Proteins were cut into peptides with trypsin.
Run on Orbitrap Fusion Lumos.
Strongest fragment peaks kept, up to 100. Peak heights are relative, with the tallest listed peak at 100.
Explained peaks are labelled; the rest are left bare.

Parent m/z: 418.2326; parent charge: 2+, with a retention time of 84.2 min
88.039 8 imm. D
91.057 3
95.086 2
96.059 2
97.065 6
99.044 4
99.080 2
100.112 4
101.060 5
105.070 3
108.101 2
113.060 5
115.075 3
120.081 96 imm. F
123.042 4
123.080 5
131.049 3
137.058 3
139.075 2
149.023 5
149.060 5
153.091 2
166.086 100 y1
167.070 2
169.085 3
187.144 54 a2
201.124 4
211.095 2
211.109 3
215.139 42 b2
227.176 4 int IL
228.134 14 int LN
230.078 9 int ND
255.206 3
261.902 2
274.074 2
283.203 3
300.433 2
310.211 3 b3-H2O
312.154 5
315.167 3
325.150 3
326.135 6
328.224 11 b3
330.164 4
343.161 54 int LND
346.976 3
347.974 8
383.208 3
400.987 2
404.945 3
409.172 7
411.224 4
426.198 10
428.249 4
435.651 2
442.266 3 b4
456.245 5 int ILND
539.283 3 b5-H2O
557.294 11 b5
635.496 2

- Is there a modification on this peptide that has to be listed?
  Nope.

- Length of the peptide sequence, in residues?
  A total of 7 residues.

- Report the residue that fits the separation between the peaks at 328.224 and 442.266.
  The distance between the peaks is 114.042, which fits the residue mass of asparagine (N), 114.043.

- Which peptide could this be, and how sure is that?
  TILNDIF
Confidence: 95%
Lower-ranked matches: -

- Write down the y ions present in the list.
  y1.

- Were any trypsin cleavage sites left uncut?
  The peptide contains none.

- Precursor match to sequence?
  Error in ppm: +2.3 (calculated m/z 418.2316).

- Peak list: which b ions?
  b2, b3, b4 and b5.